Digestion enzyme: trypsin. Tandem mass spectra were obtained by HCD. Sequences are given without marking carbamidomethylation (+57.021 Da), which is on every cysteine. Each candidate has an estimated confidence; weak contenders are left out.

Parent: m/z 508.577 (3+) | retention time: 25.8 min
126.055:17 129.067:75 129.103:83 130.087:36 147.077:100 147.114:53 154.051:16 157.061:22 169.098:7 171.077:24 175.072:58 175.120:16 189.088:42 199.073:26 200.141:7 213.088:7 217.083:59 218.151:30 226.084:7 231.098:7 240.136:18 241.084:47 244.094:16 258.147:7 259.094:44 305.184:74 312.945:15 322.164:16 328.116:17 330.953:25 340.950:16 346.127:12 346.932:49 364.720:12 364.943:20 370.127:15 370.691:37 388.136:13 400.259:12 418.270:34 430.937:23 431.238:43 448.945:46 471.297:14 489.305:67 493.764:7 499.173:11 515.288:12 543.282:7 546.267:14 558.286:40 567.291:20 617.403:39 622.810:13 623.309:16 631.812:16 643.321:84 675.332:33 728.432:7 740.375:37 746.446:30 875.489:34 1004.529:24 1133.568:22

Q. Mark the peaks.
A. 147.114 [y1], 218.151 [y2], 305.184 [y3], 418.270 [y4], 489.305 [y5], 617.403 [y6], 746.446 [y7], 875.489 [y8], 1004.529 [y9], 1133.568 [y10], 567.291 [y10^2+], 631.812 [y11^2+], 675.332 [y12^2+], 175.072 [b2], 129.103 [y1-18], 130.087 [y1-17], 200.141 [y2-18], 400.259 [y4-18], 471.297 [y5-18], 728.432 [y7-18], 364.720 [y7-18^2+], 493.764 [y9-18^2+], 558.286 [y10-18^2+], 622.810 [y11-18^2+], 157.061 [b2-18], 244.094 [b3-18], 147.077 [a2], 189.088 [internal-SE-28], 199.073 [internal-SE-18], 217.083 [internal-SE], 231.098 [internal-EE-28], 240.136 [internal-EK-18], 241.084 [internal-EE-18], 258.147 [internal-EK], 259.094 [internal-EE], 328.116 [internal-SEE-18], 346.127 [internal-SEE], 370.127 [internal-EEE-18], 388.136 [internal-EEE], 623.309 [y11-18^2+ isotope]

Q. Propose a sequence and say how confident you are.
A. SSSEEEEEKALSAK - confident

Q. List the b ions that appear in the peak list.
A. b2.